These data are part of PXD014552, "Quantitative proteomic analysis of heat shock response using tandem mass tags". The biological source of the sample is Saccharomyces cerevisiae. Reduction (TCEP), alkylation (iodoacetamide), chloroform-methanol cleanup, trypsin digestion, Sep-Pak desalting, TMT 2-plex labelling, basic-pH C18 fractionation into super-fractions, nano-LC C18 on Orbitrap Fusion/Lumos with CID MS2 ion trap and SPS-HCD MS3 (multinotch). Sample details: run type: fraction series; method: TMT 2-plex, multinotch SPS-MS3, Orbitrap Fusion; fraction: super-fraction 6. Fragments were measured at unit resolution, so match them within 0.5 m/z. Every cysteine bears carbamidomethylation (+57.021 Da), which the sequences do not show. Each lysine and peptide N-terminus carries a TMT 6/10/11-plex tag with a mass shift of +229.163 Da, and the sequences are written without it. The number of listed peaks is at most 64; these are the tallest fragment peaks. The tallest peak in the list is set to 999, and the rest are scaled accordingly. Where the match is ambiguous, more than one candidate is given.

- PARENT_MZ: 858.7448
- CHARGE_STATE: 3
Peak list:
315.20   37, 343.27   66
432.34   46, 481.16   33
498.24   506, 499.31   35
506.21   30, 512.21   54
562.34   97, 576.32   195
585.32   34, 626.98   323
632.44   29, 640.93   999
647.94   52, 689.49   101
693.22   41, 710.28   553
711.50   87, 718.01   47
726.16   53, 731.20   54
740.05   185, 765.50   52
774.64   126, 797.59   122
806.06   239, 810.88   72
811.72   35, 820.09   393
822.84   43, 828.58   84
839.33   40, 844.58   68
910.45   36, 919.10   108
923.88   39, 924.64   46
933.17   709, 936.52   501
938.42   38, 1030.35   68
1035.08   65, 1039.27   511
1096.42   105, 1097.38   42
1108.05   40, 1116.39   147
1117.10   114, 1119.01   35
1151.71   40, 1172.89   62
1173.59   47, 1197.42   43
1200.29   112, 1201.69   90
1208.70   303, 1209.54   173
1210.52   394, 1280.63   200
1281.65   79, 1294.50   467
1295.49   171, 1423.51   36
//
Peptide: IYKCQEPTCPEPDCYR - 99%
Modifications: only the fixed ones | Calculated mass: 2573.2118 Da | Mass error: +0.3 ppm | Bonds covered: 12 of 15 | Source protein: Eukaryotic translation initiation factor 2 subunit gamma (GCD11, P32481) | Protein's organism: Saccharomyces cerevisiae | Measured neutral mass: 2573.213 Da | Order not fixed by the main ion series: C4-Q5, P12-D13, Y15-R16
Peaks accounted for: {"640.93": "b6(2+)", "933.17": "b11(2+)", "710.28": "y5", "1039.27": "b13(2+)", "498.24": "y3", "936.52": "y7", "1294.50": "y10", "820.09": "b9(2+)", "1280.63": "b6", "576.32": "b5(2+)", "740.05": "b8(2+)", "1295.49": "y10+i", "1116.39": "y15(2+)", "1096.42": "y8", "689.49": "b7(2+)", "1281.65": "b6+i", "810.88": "b9-H2O(2+)", "343.27": "b1", "1035.08": "y14(2+)", "647.94": "y10(2+)", "432.34": "b3(2+)", "1197.42": "y9", "1097.38": "y8+i", "693.22": "y5-NH3", "1151.71": "b5", "839.33": "y6", "315.20": "a1", "1423.51": "y11", "1119.01": "b14(2+)", "499.31": "y3+i", "481.16": "y3-NH3", "506.21": "b2"}